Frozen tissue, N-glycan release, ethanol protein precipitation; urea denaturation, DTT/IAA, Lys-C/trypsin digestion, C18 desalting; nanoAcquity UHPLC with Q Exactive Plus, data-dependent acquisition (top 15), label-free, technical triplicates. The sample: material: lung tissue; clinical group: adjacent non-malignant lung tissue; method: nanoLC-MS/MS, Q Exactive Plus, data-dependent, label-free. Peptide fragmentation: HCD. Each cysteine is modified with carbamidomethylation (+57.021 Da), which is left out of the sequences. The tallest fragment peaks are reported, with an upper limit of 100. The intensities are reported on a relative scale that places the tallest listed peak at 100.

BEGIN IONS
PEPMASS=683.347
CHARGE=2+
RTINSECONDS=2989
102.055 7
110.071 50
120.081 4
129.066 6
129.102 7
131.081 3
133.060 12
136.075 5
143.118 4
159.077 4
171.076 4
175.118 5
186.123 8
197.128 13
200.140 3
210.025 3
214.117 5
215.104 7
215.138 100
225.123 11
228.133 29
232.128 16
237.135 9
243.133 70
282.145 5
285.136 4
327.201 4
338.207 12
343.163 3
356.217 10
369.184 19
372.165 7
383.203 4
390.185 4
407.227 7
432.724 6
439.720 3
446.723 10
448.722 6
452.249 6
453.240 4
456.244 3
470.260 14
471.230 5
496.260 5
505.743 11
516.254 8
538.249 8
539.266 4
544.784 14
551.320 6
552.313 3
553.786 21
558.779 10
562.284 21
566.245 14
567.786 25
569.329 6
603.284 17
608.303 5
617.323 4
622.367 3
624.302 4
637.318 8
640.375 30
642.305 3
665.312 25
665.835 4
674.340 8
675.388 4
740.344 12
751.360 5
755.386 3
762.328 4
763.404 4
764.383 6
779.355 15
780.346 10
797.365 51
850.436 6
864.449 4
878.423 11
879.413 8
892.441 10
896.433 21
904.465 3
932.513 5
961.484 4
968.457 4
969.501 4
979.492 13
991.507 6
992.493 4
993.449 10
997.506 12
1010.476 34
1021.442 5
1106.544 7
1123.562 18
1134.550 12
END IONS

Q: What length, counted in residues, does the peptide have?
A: Residues: 12.

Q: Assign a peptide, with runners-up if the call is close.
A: EIINVGHSFHVN
Confidence in the match: 99%

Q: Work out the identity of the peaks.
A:
- a1, 102.055
- imm H, 110.071
- imm F, 120.081
- y1, 133.060
- int. IN-CO, 200.140
- y2-H2O, 214.117
- y2-NH3, 215.104
- a2, 215.138
- b2-H2O, 225.123
- int. IN, 228.133
- y2, 232.128
- int. HV, 237.135
- b2, 243.133
- int. FH, 285.136
- int. INV, 327.201
- b3-H2O, 338.207
- b3, 356.217
- y3, 369.184
- int. HSF, 372.165
- y7-H2O 2+, 390.185
- y8-H2O 2+, 439.720
- y8 2+, 448.722
- b4-H2O, 452.249
- b4, 470.260
- int. SFHV, 471.230
- y9 2+, 505.743
- y4, 516.254
- b5-H2O, 551.320
- b10-H2O 2+, 558.779
- y10 2+, 562.284
- b10 2+, 567.786
- b5, 569.329
- y5, 603.284
- b11 2+, 617.323
- precursor-H2O 2+, 674.340
- y6, 740.344
- b7, 763.404
- y7-H2O, 779.355
- y7-NH3, 780.346
- y7, 797.365
- b8, 850.436
- y8-H2O, 878.423
- y8-NH3, 879.413
- y8, 896.433
- b9-H2O, 979.492
- y9-NH3, 993.449
- b9, 997.506
- y9, 1010.476
- y10, 1123.562

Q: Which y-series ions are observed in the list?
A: y1, y2, y3, y4, y5, y6, y7, y8, y9 and y10.

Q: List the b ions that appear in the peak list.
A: b2, b3, b4, b5, b7, b8, b9, b10 and b11.